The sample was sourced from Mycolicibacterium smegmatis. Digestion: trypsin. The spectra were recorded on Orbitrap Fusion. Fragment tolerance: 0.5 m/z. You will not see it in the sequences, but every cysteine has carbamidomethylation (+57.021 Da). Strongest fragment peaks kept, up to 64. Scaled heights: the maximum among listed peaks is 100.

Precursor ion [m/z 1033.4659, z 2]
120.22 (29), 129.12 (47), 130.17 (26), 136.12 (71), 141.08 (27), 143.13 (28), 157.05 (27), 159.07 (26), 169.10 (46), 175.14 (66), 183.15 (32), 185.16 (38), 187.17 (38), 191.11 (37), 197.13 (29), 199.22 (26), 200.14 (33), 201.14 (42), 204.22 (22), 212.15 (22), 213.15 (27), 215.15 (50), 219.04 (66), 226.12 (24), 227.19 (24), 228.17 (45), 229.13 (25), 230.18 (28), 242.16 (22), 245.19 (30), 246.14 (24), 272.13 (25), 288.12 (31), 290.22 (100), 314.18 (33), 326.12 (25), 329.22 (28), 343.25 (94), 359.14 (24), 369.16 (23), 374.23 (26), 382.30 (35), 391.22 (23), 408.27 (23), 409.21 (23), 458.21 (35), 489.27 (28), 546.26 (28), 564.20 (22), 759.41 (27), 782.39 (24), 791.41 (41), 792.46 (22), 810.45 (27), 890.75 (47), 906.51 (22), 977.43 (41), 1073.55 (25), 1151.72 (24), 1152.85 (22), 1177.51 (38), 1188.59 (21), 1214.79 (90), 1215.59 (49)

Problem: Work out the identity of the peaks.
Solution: 129.12 = y1-H2O; 136.12 = imm. Y; 191.11 = a2; 201.14 = b2-H2O; 219.04 = b2; 228.17 = y2-H2O; 246.14 = y2; 272.13 = b3-H2O; 290.22 = b3; 326.12 = y3-NH3; 343.25 = y3; 409.21 = a4; 458.21 = y4; 489.27 = y9++; 546.26 = y10++; 791.41 = y7; 792.46 = y7 M+1; 906.51 = y8; 977.43 = y9; 1073.55 = y10-NH3; 1177.51 = y11

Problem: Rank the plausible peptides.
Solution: SMAFYASMSIADGEFDPVK
Confidence: 99%

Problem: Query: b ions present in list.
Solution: b2 and b3.

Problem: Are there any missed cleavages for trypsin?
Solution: Count: 0.

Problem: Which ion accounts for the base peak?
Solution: What appears at m/z 290.22 is b3, namely the first 3 residues (SMA), charge 1+.